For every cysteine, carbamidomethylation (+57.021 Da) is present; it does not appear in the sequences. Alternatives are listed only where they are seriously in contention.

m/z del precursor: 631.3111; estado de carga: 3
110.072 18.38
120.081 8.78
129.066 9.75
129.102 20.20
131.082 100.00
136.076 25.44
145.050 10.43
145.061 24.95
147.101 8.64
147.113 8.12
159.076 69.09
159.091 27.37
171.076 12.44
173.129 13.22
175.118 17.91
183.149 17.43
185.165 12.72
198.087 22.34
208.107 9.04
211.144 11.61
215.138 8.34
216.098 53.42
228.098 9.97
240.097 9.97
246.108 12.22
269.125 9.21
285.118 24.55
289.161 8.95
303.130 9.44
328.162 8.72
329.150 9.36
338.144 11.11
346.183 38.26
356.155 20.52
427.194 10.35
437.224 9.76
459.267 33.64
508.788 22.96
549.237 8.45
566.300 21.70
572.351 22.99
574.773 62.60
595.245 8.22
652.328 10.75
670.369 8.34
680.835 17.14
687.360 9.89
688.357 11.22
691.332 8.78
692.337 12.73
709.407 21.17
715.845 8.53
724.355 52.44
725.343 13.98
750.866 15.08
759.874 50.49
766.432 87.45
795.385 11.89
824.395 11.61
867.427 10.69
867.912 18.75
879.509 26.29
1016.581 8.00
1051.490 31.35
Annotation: 175.118 = y1, 289.161 = y3, 346.183 = y4, 459.267 = y5, 572.351 = y6, 709.407 = y7, 766.432 = y8, 879.509 = y9, 1016.581 = y10, 508.788 = y10 2+, 566.300 = y11 2+, 652.328 = y13 2+, 680.835 = y14 2+, 724.355 = y15 2+, 759.874 = y16 2+, 795.385 = y17 2+, 867.427 = y19 2+, 159.076 = b2, 246.108 = b3, 303.130 = b4, 715.845 = y15-NH3 2+, 750.866 = y16-H2O 2+, 228.098 = b3-H2O, 285.118 = b4-H2O, 356.155 = b5-H2O, 427.194 = b6-H2O, 131.082 = a2, 129.066 = int(GA), 145.061 = int(SG), 198.087 = int(ASG-H2O), 216.098 = int(ASG), 110.072 = imm(H)
Peptide: SASGAASGGDDHLGHLLGGGR
Probability: 0.90
Alternative assignments: none in contention
Monoisotopic mass: 1890.8933 Da; Error: +9.6 ppm; Bond coverage: 17 of 20; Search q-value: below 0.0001; From protein: Uncharacterized protein (CHLRE_04g215250v5, A0A2K3DTS5); Species: Chlamydomonas reinhardtii; Measured neutral mass: 1890.911 Da; Residues the ladder does not order: S1-A2, G9-D10

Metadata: Sample source (organism): Chlamydomonas reinhardtii. Sample conditions: strain: 21gr (CC-1690, mt+); genotype: wild type; material: cilia. The digesting enzyme was trypsin. Instrument: Q Exactive HF (fragmentation by HCD).